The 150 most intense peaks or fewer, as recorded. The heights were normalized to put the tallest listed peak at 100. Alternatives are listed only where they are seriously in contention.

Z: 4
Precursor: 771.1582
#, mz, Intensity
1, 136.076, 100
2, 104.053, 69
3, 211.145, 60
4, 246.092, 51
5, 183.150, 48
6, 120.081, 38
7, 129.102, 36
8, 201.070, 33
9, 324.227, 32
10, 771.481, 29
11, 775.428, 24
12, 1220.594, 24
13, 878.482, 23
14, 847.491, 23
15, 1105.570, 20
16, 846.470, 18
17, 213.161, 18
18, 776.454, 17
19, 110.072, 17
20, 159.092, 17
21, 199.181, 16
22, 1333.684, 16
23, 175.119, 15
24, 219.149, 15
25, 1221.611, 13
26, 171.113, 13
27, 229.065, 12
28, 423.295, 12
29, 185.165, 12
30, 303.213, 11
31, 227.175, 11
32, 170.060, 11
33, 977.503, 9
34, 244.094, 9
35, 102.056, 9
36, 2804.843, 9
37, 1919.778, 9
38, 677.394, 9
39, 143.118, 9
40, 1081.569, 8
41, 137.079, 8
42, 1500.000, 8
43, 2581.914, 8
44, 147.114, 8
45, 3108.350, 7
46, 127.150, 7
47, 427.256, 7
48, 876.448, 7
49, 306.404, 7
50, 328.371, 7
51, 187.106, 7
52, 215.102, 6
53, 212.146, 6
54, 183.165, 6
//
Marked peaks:
ion	m/z
imm. E	102.056
imm. M	104.053
imm. H	110.072
y1-H2O	129.102
imm. Y	136.076
imm. Y 13C	137.079
y1	147.114
int PI-CO	183.150
int IV-CO	185.165
int IL-CO	199.181
int PI	211.145
int IV	213.161
int IL	227.175
b2-NH3	229.065
int DGA	244.094
b2	246.092
y2	303.213
int PLI	324.227
int PLIV	423.295
y6	775.428
y7	846.470
y16^2	878.482
y8	977.503
y10	1105.570
y11	1220.594
y12	1333.684
Rank 1: MNPIQHILDTYPLIVLDGAMATELERK
Estimated confidence: 90%
Molecular formula: C137H225N35O41S2
Share of listed intensity explained: 66%
Cleavages seen: 10 of 26
Organism: Bacillus subtilis
Measured neutral mass: 3080.604 Da

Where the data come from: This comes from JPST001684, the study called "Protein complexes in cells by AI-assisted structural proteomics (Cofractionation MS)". Source species: Bacillus subtilis subsp. subtilis str. 168. Conditions of this sample: strain: 168. Digested with trypsin. Data were collected on Q Exactive.